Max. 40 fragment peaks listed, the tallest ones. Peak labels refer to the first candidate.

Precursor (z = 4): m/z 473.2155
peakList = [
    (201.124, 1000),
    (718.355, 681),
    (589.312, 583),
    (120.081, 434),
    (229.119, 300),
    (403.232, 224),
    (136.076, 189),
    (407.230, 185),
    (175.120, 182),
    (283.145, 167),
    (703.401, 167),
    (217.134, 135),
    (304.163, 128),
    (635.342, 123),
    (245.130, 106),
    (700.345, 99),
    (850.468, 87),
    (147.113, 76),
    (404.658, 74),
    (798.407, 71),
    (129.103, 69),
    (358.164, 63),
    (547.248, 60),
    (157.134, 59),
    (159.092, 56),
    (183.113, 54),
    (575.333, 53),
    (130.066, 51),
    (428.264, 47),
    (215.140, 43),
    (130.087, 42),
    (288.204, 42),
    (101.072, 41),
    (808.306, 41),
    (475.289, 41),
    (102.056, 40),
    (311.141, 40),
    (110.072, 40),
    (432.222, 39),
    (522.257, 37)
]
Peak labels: 175.120 (y1 +R); 304.163 (y2 +E); 432.222 (y3 +Q); 547.248 (y4 +D); 808.306 (b7); 404.658 (b7(2+)); 101.072 (imm. Q); 102.056 (imm. E); 110.072 (imm. H); 120.081 (imm. F)
Possible peptides:
#1 HHGDVM[Oxidation]DLQFFDQER (probable)
Mods: oxidation on M6 | Backbone bonds with an ion: 5 of 14 | Protein match: Nucleoporin Nup43 (NUP43, Q8NFH3) | Species: Homo sapiens
Another precursor seems to contribute: FYIDPYK/2 at m/z 473.24, with 147.113 (y1); 311.141 (b2); 407.230 (y3); 522.257 (y4); 635.342 (y5); 798.407 (y6)

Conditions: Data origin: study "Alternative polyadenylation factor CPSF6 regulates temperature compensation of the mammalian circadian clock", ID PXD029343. Species sampled: Homo sapiens. The proteins had been digested by trypsin. The spectra come from Q Exactive HF, and fragmentation was by HCD.